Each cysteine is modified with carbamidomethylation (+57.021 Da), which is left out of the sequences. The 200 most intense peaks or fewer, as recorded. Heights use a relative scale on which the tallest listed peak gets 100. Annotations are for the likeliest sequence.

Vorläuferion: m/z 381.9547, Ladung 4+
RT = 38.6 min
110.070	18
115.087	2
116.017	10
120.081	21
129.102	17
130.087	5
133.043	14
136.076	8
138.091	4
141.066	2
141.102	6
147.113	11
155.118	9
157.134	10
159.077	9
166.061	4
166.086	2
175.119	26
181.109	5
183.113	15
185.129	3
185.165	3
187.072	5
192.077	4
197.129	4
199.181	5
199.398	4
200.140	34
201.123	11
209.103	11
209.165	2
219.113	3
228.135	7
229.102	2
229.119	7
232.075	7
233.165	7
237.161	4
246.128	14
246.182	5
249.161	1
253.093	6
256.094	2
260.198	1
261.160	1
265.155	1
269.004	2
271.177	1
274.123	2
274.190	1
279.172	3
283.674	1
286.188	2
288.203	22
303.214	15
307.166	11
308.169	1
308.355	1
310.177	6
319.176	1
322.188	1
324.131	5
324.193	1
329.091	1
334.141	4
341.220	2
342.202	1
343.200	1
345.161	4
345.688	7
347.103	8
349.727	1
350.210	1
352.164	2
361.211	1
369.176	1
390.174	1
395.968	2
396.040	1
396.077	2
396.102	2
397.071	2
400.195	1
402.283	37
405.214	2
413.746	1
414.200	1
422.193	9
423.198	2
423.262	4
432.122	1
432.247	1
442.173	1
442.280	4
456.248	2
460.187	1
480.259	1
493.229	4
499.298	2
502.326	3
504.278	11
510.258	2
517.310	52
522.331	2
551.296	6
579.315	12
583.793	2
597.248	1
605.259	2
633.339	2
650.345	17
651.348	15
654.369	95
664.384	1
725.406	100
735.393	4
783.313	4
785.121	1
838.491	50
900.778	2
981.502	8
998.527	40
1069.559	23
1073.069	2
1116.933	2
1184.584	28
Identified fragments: y(1) +R (175.119) | y(2) +K (303.214) | y(3) +V (402.283) | y(4) +D (517.310) | y(5) +H (654.369) | y(6) +A (725.406) | y(7) +I (838.491) | y(8) +C (998.527) | y(9) +A (1069.559) | y(10) +D (1184.584) | b(2) +NL (228.135) | b(3) +L (341.220) | b(4) +D (456.248) | y(2)-NH3 (286.188) | y(4)-H2O (499.298) | y(5)-NH3 2+ (319.176) | y(8)-NH3 (981.502) | y(10)-H2O 2+ (583.793) | b(3)-NH3 (324.193) | b(5)-NH3 (510.258) | a(2) (200.140) | IA-CO internal (157.134) | DA-CO internal (159.077) | AH-CO internal (181.109) | IA internal (185.129) | DA internal (187.072) | LD-CO internal (201.123) | AH internal (209.103) | LD internal (229.119) | AC internal (232.075) | CI-CO internal (246.128) | HD internal (253.093) | CI internal (274.123) | IAH internal (322.188) | AHD internal (324.131) | LLD internal (342.202) | DVK internal (343.200) | ACI internal (345.161) | DAC internal (347.103) | HDV internal (352.164) | AHDV internal (423.198) | LDAC internal (460.187) | HDVK internal (480.259) | imm. H (110.070) | imm. C(cam) (133.043)
Sequence: NLLDACIAHDVKR (99%)
Molecular formula: C64H109N21O20S | Error: +1.2 ppm | Intensity explained: 65% | From protein: Polysaccharide biosynthesis protein (FUT82_03130, A0A0B7GR84) | Residues: 259-271

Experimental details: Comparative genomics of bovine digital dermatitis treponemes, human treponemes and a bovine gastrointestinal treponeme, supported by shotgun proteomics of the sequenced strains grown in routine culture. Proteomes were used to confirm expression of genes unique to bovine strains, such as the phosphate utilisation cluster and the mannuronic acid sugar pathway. Sample conditions: organism: Treponema phagedenis; material: cell pellet. For digestion, trypsin was used. These spectra were measured on Q Exactive.